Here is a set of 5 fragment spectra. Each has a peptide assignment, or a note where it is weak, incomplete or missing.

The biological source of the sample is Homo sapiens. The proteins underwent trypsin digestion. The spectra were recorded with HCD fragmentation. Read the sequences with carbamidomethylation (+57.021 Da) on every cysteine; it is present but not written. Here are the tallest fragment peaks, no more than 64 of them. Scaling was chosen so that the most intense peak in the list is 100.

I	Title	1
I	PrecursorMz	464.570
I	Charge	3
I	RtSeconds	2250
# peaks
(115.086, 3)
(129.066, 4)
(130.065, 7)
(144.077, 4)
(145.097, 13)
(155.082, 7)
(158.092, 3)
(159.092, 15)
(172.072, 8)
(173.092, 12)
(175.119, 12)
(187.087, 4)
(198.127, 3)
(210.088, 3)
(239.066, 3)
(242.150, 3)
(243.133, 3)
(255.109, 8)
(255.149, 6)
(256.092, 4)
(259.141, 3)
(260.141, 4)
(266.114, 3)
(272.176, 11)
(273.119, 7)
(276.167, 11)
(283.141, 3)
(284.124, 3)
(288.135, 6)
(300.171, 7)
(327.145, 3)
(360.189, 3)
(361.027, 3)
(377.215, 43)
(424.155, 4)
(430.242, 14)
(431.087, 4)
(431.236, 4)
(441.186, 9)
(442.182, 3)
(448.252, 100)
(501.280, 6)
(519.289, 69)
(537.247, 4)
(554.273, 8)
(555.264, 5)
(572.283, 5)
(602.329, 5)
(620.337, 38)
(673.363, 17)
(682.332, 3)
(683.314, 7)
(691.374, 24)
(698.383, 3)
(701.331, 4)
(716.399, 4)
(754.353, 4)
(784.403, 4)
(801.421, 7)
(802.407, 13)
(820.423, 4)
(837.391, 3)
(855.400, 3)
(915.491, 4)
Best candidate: NGTWLQATAATTR selected as M+1
Confidence: leaning
Next best: NGTWLQ[Deamidated]ATAATTR [doubtful]
Either deamidation, or the instrument picked a heavier isotope.
Species: Homo sapiens
Observed mass: 1390.688 Da (M+1 peak)
Peaks accounted for for the leading candidate: {"144.077": "a2", "145.097": "internal-AT-CO", "155.082": "internal-AT-H2O", "158.092": "y1-NH3", "159.092": "W immonium", "172.072": "b2", "173.092": "internal-AT", "175.119": "y1", "242.150": "internal-LQ", "255.109": "b3-H2O", "256.092": "b3-NH3", "259.141": "y2-NH3", "260.141": "internal-TW-CO", "272.176": "internal-WL-CO", "273.119": "b3", "276.167": "y2", "288.135": "internal-TW", "300.171": "internal-WL", "360.189": "y3-NH3", "377.215": "y3", "430.242": "y4-H2O", "441.186": "b4-H2O", "448.252": "y4", "501.280": "y5-H2O", "519.289": "y5", "554.273": "b5-H2O", "572.283": "b5", "602.329": "y6-H2O", "620.337": "y6", "673.363": "y7-H2O", "682.332": "b6-H2O", "683.314": "b6-NH3", "691.374": "y7", "754.353": "b7-NH3", "801.421": "y8-H2O", "802.407": "y8-NH3", "855.400": "b8-NH3", "915.491": "y9-NH3"}

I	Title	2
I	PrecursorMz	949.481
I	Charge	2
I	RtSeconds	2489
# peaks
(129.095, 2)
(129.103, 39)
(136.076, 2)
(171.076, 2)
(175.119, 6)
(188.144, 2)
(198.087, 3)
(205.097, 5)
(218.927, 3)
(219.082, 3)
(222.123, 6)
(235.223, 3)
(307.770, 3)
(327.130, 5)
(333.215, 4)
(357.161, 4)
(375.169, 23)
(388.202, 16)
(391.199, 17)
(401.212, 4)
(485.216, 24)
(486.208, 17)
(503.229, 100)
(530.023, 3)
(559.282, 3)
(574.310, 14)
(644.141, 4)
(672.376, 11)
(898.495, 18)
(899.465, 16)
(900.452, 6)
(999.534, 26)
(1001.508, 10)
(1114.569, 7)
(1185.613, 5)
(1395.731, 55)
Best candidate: N[Deamidated]MKQPLADTPVQGGVWR
Confidence: fairly confident
Mods: deamidation on N1
Explained intensity: 67%
Species: Homo sapiens
Observed mass: 1896.947 Da
Peaks accounted for: {"175.119": "y1", "219.082": "a2", "357.161": "b3-H2O", "375.169": "b3", "388.202": "internal-MKQ", "485.216": "b4-H2O", "486.208": "b4-NH3", "503.229": "b4", "574.310": "y5", "898.495": "y8", "999.534": "y9", "1114.569": "y10", "1185.613": "y11", "1395.731": "y13"}

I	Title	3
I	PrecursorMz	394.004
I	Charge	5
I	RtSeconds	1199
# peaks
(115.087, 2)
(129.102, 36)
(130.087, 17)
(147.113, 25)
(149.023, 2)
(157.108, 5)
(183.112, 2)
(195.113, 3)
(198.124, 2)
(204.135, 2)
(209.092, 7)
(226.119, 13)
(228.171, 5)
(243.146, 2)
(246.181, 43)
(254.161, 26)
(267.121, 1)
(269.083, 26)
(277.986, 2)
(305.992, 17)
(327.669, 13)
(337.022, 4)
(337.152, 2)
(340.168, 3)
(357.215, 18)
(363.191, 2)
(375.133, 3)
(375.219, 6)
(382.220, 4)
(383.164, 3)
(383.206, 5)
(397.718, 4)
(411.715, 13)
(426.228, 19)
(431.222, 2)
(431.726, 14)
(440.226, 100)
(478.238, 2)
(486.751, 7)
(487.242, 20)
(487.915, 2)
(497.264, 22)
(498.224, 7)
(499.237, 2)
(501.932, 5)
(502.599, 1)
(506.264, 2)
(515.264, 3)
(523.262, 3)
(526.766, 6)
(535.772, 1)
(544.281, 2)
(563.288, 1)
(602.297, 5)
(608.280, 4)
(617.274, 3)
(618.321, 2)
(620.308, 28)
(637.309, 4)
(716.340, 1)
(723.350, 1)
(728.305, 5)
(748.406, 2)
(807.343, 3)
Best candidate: RPEDRPAGPQNKGGMEVK
Confidence: confident
Mods: none
Explained intensity: 69%
Species: Homo sapiens
Observed mass: 1964.984 Da
Peaks accounted for: {"129.102": "y1-H2O", "130.087": "y1-NH3", "147.113": "y1", "198.124": "internal-PQ-CO", "226.119": "internal-PQ", "228.171": "y2-H2O", "243.146": "internal-NK", "246.181": "y2", "254.161": "b2", "327.669": "b5++", "357.215": "y3-H2O", "363.191": "y10+++", "375.133": "internal-GGME", "382.220": "internal-RPAG", "383.206": "b3", "411.715": "b7++", "431.222": "b8-H2O++", "431.726": "y8++", "440.226": "b8++", "486.751": "y9-H2O++", "487.242": "y9-NH3++", "506.264": "y4", "535.772": "y10-NH3++", "544.281": "y10++", "563.288": "y5", "602.297": "y6-H2O", "620.308": "y6", "637.309": "b5-NH3", "748.406": "y7"}

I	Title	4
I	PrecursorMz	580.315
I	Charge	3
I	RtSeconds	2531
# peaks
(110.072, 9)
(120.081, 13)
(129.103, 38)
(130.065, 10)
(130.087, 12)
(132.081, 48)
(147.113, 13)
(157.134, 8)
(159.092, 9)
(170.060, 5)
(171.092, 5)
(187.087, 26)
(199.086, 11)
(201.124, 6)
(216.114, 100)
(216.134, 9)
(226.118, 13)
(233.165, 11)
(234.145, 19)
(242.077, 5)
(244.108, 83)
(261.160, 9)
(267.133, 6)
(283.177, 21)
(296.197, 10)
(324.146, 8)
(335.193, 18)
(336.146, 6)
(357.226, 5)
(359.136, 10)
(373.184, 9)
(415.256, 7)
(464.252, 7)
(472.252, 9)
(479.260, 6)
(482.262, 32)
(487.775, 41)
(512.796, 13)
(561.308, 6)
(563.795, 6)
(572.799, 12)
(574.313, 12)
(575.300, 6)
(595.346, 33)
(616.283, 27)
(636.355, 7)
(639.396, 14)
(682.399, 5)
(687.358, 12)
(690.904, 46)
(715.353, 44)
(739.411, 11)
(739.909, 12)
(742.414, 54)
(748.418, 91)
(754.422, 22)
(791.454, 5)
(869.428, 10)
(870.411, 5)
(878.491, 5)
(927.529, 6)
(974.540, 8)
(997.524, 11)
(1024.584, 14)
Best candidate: GWDTRVPGKFLFTSK
Confidence: confident
Mods: none
Explained intensity: 73%
Species: Homo sapiens
Observed mass: 1737.923 Da
Peaks accounted for: {"120.081": "F immonium", "129.103": "y1-H2O", "130.087": "y1-NH3", "147.113": "y1", "216.114": "a2", "216.134": "y2-H2O", "233.165": "internal-FL-CO", "234.145": "y2", "244.108": "b2", "261.160": "internal-FL", "283.177": "internal-PGK", "335.193": "y3", "357.226": "internal-TRV", "359.136": "b3", "373.184": "internal-DTR", "464.252": "y4-H2O", "472.252": "internal-DTRV", "482.262": "y4", "512.796": "y9++", "561.308": "y14+++", "563.795": "b10-H2O++", "572.799": "b10++", "574.313": "parent-H2O+++", "595.346": "y5", "616.283": "b5", "687.358": "a6", "690.904": "y12++", "715.353": "b6", "739.411": "y13-H2O++", "739.909": "y13-NH3++", "742.414": "y6", "748.418": "y13++", "869.428": "b8", "927.529": "y8", "997.524": "b9", "1024.584": "y9"}

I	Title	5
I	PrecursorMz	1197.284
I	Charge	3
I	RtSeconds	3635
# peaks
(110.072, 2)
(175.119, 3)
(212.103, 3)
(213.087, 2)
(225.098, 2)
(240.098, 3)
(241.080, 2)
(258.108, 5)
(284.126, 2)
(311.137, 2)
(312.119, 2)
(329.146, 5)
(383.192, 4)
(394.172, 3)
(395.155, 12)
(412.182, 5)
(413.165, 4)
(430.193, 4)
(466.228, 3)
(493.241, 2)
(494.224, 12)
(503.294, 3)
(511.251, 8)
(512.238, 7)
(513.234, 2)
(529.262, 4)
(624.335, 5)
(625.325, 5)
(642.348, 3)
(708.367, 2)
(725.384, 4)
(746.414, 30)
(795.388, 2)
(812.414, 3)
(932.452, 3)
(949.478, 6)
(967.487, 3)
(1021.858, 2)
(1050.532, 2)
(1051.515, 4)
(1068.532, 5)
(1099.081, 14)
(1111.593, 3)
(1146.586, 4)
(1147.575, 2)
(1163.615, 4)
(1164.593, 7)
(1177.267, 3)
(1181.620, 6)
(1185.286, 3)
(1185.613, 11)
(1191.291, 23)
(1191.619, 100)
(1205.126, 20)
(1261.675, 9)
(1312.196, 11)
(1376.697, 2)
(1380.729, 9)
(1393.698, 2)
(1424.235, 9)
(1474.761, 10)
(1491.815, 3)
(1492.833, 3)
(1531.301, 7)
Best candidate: QEATVLTSHTLPDSLVYGADWSWLLFRSLQR
Confidence: confident
Mods: none
Explained intensity: 81%
Species: Homo sapiens
Observed mass: 3588.830 Da
Peaks accounted for: {"110.072": "H immonium", "175.119": "y1", "213.087": "internal-PD", "225.098": "internal-SH", "240.098": "b2-H2O", "241.080": "b2-NH3", "258.108": "b2", "311.137": "b3-H2O", "312.119": "b3-NH3", "329.146": "b3", "412.182": "b4-H2O", "413.165": "b4-NH3", "430.193": "b4", "503.294": "y4", "511.251": "b5-H2O", "512.238": "b5-NH3", "529.262": "b5", "624.335": "b6-H2O", "625.325": "b6-NH3", "642.348": "b6", "725.384": "b7-H2O", "746.414": "y11++", "812.414": "b8-H2O", "967.487": "b9", "1050.532": "b10-H2O", "1051.515": "b10-NH3", "1068.532": "b10", "1099.081": "y18++", "1111.593": "y29+++", "1163.615": "b11-H2O", "1164.593": "b11-NH3", "1181.620": "b11", "1191.291": "parent-H2O+++", "1191.619": "parent-NH3+++", "1205.126": "y20++", "1261.675": "y21++", "1312.196": "y22++", "1380.729": "y23++", "1393.698": "b13", "1424.235": "y24++", "1474.761": "y25++", "1491.815": "y11", "1531.301": "y26++"}